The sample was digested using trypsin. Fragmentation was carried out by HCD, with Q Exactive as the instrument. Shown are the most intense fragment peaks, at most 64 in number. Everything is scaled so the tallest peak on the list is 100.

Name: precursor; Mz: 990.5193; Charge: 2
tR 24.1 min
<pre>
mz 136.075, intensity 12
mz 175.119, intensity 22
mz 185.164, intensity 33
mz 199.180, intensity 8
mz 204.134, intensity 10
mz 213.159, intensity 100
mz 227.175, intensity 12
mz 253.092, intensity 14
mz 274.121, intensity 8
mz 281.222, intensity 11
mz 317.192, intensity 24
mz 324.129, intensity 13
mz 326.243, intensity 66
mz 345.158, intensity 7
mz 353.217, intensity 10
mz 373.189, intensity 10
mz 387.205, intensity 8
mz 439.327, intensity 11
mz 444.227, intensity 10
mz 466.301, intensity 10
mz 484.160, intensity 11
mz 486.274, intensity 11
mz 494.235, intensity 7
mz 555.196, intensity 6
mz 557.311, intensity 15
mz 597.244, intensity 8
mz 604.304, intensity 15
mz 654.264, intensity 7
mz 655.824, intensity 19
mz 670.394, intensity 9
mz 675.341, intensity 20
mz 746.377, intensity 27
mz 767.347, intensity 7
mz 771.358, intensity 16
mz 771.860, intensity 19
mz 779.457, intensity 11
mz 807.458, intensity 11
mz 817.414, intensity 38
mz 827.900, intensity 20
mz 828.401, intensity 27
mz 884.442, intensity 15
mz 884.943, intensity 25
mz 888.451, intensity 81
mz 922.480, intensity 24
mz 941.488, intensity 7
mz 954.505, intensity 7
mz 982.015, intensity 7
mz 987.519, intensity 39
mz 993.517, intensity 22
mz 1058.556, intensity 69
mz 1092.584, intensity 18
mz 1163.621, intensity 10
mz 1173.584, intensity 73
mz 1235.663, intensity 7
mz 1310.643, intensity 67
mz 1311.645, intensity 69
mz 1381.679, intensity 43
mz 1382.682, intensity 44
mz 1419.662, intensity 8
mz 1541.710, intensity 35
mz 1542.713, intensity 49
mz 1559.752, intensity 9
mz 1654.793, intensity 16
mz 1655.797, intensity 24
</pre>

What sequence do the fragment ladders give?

Precursor record: m/z 990.5193 | charge 2+ | neutral mass 1979.024 Da.

Series: y; read from: C-terminus; start: water plus a proton (19.018):
y1 175.119: +156.101 = R
y3 317.192: +142.073 = a mass that would fit A + A
y ion 604.304: +287.112 = a gap that may be T + W (this step gives no order)
y ion 675.341: +71.037 = A
y ion 746.377: +71.036 = A
y ion 817.414: +71.037 = A
y ion 888.451: +71.037 = A
y ion 987.519: +99.068 = V
y ion 1058.556: +71.037 = A
y ion 1173.584: +115.028 = D
y ion 1310.643: +137.059 = H
y ion 1381.679: +71.036 = A
y ion 1541.710: +160.031 = C(+57.02)
y ion 1654.793: +113.083 = L/I
Remaining mass between the last y ion and MH+: 325.24 = a stretch that the mass alone does not identify

Reading the b ions from the N-terminus, with a proton (1.007) as the start:
b2 213.159: +212.152 = a gap that may be L/I + V (this step gives no order)
b3 326.243: +113.084 = L/I
b4 439.327: +113.084 = L/I
b6 670.394: +231.067 = a gap that may be A + C(+57.02) (this step gives no order)
b7 807.458: +137.064 = H
b8 922.480: +115.022 = D
b9 993.517: +71.037 = A
b10 1092.584: +99.067 = V
b11 1163.621: +71.037 = A

Together the steps give [gap 212.152]LLC[Carbamidomethyl]AHDAVAAAA[gap 287.112][gap 142.073]R, with each open stretch written as its mass. Each L may be isoleucine.

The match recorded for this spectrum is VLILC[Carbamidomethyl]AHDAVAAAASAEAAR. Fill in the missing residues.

212.152: VL, 212.152 by calculation
287.112: SAE, 287.112 by calculation
142.073: AA, 142.074 by calculation
The whole peptide comes to 1979.026 Da, against 1979.024 measured.

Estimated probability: 0.99
Ions assigned: y1 (175.12), y3 (317.19), y6 (604.30), y7 (675.34), y8 (746.38), y9 (817.41), y10 (888.45), y11 (987.52), y12 (1058.56), y13 (1173.58), y14 (1310.64), y14 2+ (655.82), y15 (1381.68), y16 (1541.71), y16 2+ (771.36), y17 (1654.79), y17 2+ (827.90), y18 2+ (884.44), b2 (213.16), b3 (326.24), b4 (439.33), b6 (670.39), b7 (807.46), b8 (922.48), b9 (993.52), b10 (1092.58), b11 (1163.62), a2 (185.16), a7 (779.46), internal LI-CO (199.18), internal LI (227.18), internal HD (253.09), internal LC[Carbamidomethyl] (274.12), internal AHD (324.13), internal LC[Carbamidomethyl]A (345.16), internal ILC[Carbamidomethyl] (387.21), internal C[Carbamidomethyl]AHD (484.16), y16 2+ isotope (771.86), y17 2+ isotope (828.40), y18 2+ isotope (884.94), y14 isotope (1311.65), y15 isotope (1382.68), y16 isotope (1542.71), y17 isotope (1655.80)